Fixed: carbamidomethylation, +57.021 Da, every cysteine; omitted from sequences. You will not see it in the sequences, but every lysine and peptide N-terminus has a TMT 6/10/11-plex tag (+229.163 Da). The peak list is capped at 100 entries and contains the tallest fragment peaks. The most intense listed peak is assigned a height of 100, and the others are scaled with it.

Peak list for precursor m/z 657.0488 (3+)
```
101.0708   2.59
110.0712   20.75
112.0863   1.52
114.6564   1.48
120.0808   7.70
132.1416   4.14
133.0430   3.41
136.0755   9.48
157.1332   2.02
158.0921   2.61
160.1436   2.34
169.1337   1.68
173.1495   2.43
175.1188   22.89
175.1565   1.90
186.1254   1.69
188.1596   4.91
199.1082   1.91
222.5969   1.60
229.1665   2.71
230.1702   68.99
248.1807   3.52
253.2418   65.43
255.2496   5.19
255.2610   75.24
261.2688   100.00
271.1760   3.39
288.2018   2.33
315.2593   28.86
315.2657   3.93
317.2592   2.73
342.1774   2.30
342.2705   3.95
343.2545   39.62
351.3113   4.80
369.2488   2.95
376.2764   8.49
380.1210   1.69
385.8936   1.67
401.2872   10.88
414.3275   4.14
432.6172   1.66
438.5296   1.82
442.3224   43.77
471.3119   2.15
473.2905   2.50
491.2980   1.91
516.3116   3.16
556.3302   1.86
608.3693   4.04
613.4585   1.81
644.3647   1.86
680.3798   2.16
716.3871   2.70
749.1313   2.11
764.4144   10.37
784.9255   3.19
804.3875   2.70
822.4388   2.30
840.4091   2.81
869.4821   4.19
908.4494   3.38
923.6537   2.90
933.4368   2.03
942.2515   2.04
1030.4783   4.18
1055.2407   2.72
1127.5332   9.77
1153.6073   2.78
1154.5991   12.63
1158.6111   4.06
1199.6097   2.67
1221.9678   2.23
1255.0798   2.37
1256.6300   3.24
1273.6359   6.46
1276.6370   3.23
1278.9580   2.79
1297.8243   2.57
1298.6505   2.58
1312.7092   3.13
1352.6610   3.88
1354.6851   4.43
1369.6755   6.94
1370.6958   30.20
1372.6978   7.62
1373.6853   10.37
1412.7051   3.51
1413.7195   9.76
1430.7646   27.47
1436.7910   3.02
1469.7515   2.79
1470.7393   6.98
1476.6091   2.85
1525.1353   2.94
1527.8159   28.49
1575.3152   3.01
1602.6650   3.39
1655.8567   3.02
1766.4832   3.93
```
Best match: IVPPEGCNKDILR
Chance of being right: 99%
Molecular formula: C81[13C]8H151N21[15N]2O24S | Monoisotopic mass: 1968.1232 Da | Error: +0.7 ppm | Intensity explained: 35% | Backbone bonds with an ion: 7 of 12 | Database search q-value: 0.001 | Organism: Mytilus galloprovincialis | Neutral mass: 1968.125 Da | Residues whose order the peaks leave open: P4-K9
Assignments:
mz,ion
230.1702,tag ion
442.3224,b2
343.2545,b1
315.2593,a1
1527.8159,y11
1430.7646,y10
175.1188,y1
401.2872,y3
764.4144,y11++
414.3275,a2
133.0430,immonium C(cam)
271.1760,y2-NH3
784.9255,b10++
516.3116,y4
1436.7910,b9-NH3
158.0921,y1-NH3
288.2018,y2
112.0863,immonium R-NH3

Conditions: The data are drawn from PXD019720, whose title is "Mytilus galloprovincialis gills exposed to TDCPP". Biological source: Mytilus galloprovincialis. Experimental condition: run type: fraction series; material: gills; mixed conditions: control, solvent control (acetone) and TDCPP 10 µg/L at 7 and 28 days; extract: high pH reversed-phase peptide fraction; fraction: fraction 6. Proteins were cut into peptides with trypsin. The peptides were measured on LTQ Orbitrap Elite.